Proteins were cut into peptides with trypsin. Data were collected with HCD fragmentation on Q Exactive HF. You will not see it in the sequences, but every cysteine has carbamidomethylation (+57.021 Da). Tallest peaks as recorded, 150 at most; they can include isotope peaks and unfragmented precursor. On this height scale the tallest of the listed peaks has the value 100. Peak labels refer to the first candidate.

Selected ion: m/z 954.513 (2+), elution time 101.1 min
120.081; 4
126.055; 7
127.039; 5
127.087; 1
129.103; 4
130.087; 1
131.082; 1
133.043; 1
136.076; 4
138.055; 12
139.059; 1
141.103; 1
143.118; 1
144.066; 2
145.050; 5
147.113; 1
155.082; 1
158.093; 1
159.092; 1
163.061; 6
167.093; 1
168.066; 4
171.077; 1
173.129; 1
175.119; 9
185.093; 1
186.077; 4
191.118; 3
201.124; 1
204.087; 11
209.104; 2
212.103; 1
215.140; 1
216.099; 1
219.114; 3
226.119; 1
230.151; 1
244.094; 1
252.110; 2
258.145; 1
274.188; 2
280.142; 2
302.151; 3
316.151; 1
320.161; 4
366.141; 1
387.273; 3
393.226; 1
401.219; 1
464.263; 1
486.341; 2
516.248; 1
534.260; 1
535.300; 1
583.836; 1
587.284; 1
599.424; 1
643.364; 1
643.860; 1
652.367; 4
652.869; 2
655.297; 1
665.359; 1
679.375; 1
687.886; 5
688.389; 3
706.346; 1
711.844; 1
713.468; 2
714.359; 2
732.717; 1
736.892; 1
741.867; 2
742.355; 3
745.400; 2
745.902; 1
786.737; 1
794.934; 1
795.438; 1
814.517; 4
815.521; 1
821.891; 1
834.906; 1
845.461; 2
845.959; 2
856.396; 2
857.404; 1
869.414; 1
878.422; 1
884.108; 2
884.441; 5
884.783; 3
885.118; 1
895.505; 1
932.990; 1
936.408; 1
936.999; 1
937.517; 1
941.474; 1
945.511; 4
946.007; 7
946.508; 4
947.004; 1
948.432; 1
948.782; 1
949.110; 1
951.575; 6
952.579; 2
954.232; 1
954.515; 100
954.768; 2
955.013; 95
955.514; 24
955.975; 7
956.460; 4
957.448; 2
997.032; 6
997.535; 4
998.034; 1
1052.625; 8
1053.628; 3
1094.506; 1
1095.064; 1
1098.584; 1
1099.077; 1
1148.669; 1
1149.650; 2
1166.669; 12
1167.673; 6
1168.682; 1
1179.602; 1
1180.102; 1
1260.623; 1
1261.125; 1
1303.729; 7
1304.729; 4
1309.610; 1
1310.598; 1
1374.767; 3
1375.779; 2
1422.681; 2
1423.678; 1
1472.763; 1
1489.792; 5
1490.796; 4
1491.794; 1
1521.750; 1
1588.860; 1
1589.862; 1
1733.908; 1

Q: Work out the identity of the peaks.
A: 954.515 -> precursor++, 955.013 -> precursor++ 13C, 955.514 -> precursor++ 13C2, 1166.669 -> y10+, 175.119 -> y1+, 1052.625 -> y9+, 1303.729 -> y11+, 946.007 -> precursor-H2O++ 13C, 1167.673 -> y10+ 13C, 951.575 -> y8+, 687.886 -> y12++, 1489.792 -> y13+, 946.508 -> precursor-H2O++ 13C2, 814.517 -> y7+, 945.511 -> precursor-H2O++, 120.081 -> imm F, 652.367 -> y11++, 320.161 -> b3+, 1304.729 -> y11+ 13C, 1490.796 -> y13+ 13C, 1053.628 -> y9+ 13C, 219.114 -> b2+, 1374.767 -> y12+, 191.118 -> a2+, 688.389 -> y12++ 13C, 302.151 -> b3-H2O+, 742.355 -> b7+, 387.273 -> y3+, 952.579 -> y8+ 13C, 652.869 -> y11++ 13C, 856.396 -> b8+, 745.400 -> y13++, 713.468 -> y6+, 714.359 -> a7+, 845.461 -> y15++, 486.341 -> y4+, 1375.779 -> y12+ 13C, 209.104 -> AH internal, 845.959 -> y15++ 13C, 1422.681 -> b13+, 1149.650 -> y10-NH3+, 274.188 -> y2+, 957.448 -> b9+, 252.110 -> HN internal, 947.004 -> precursor-H2O++ 13C3, 857.404 -> b8+ 13C, 795.438 -> y14++ 13C, 794.934 -> y14++, 316.151 -> TVD internal, 173.129 -> TV-CO internal, 587.284 -> b6-H2O+, 201.124 -> TV internal, 815.521 -> y7+ 13C, 745.902 -> y13++ 13C, 1094.506 -> b10+, 1733.908 -> b16+, 1168.682 -> y10+ 13C2, 1588.860 -> y14+, 516.248 -> b5-H2O+, 1472.763 -> y13-NH3+, 216.099 -> NT internal, 1521.750 -> b14+, 158.093 -> y1-NH3+, 1423.678 -> b13+ 13C, 711.844 -> b13++, 583.836 -> y10++, 534.260 -> b5+, 401.219 -> b4-H2O+, 736.892 -> y13-NH3++, 1589.862 -> y14+ 13C, 643.860 -> y11-NH3++, 655.297 -> b12++, 679.375 -> y12-NH3++, 1491.794 -> y13+ 13C2, 643.364 -> y11-H2O++, 599.424 -> y5+

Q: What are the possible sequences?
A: AFTVDAHNTHTNIVLVR [99%]

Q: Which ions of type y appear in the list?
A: y1, y2, y3, y4, y5, y6, y7, y8, y9, y10, y11, y12, y13, y14 and y15.

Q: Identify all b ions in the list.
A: b2, b3, b5, b7, b8, b9, b10, b12, b13, b14 and b16.

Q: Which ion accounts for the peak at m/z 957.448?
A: m/z 957.448 is identified as b9+, representing the first 9 residues (AFTVDAHNT), charge 1+.

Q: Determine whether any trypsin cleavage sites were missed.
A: No missed cleavages.